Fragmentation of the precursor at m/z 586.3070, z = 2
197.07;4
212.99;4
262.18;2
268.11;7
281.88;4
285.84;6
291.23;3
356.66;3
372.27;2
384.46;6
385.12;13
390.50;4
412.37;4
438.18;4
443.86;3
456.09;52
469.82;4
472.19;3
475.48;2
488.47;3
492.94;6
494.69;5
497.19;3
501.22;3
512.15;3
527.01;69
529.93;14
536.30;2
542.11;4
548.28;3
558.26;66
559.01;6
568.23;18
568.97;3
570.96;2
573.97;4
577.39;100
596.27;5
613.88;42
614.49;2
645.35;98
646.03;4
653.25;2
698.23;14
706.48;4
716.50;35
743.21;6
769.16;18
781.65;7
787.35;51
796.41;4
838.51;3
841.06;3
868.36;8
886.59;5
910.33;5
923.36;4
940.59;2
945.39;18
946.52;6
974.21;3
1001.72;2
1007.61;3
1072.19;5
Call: (+42.01)-ATAVAASPAQSR
Certainty: secure
PTMs: acetylation on the N-terminus; Monoisotopic mass: 1170.5993 Da; Precursor error: +0.1 ppm; Bond coverage: 6 of 11; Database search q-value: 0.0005; Protein: T-complex protein 1 subunit delta (Os02g0332200, B9FWP3); Protein positions: 2-13; Species: Oryza sativa; Observed mass: 1170.599 Da
Ion assignments: b2-H2O = 197.07, y2 = 262.18, b3-H2O = 268.11, b4 = 385.12, b5-H2O = 438.18, b5 = 456.09, b6 = 527.01, y11++ = 529.93, y5 = 558.26, precursor-H2O++ = 577.39, b7-H2O = 596.27, y6 = 645.35, y7-H2O = 698.23, y7 = 716.50, y8-H2O = 769.16, y8 = 787.35, y9-H2O = 868.36, b10 = 910.33

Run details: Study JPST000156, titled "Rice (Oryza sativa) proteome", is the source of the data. The analysed material came from Oryza sativa. Sample conditions: material: undifferentiated cultured cells; extract: tryptic digest; fraction: SCX fraction 1. Enzyme used for proteolysis: trypsin. Note that the instrument was LTQ Orbitrap. Expect fragment mass errors of up to 0.5 m/z.